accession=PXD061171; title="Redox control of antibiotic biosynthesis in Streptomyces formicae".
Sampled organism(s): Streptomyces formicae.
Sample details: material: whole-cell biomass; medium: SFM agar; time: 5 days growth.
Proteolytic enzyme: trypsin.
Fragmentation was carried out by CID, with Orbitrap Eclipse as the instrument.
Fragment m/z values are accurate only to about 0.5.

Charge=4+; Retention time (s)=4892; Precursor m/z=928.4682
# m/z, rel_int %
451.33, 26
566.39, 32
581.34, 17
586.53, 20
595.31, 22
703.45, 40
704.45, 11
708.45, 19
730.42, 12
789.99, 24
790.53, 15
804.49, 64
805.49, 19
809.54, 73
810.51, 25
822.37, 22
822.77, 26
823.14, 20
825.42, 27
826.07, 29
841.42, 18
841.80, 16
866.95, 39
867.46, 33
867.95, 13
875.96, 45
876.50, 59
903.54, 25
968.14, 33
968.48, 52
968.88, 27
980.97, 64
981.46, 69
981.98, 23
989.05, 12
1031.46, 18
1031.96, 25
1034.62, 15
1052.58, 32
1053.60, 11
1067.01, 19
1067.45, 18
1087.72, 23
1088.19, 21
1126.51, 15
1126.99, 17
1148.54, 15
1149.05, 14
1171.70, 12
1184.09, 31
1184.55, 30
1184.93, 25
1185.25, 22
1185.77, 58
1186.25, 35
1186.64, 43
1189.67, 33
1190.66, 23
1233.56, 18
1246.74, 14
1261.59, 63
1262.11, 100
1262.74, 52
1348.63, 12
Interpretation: (tmtpro)-LYLDVGSHPEYATPEC(cam)DNVTELVTHDK(tmtpro) (very strong)
Formula: C151[13C]14H254N36[15N]4O54S; Precursor mass error: +0.2 ppm; Explained intensity: 50%; Bond coverage: 17 of 26; Protein's organism: Streptomyces formicae; Measured neutral mass: 3709.844 Da; Residues the ladder does not order: L1-Y2, L3-D4, V5-S7, P9-E10, P14-E15, C16-D17, N18-V19, T20-E21
Interpreted peaks: 809.54 is b(4)+, 981.46 is y(14)++, 804.49 is y(4)+, 1261.59 is y(19)++, 968.48 is y(23)+++, 875.96 is b(13)++, 703.45 is y(3)+, 866.95 is b(13)-H2O++, 1189.67 is b(8)+, 1052.58 is b(7)+, 566.39 is y(2)+, 825.42 is b(12)++, 451.33 is y(1)+, 903.54 is y(5)+, 810.51 is b(4)+ iso1, 789.99 is b(11)++, 1190.66 is b(8)+ iso1, 595.31 is b(8)++, 708.45 is b(10)++, 1067.01 is y(16)++, 805.49 is y(4)+ iso1, 1031.46 is y(15)++, 581.34 is b(2)+, 1148.54 is y(17)++, 1034.62 is b(7)-H2O+, 1126.51 is b(17)++, 1246.74 is y(8)+, 1348.63 is b(21)++, 989.05 is b(15)++, 730.42 is y(10)++, 1171.70 is b(8)-H2O+, 704.45 is y(3)+ iso1, 1053.60 is b(7)+ iso1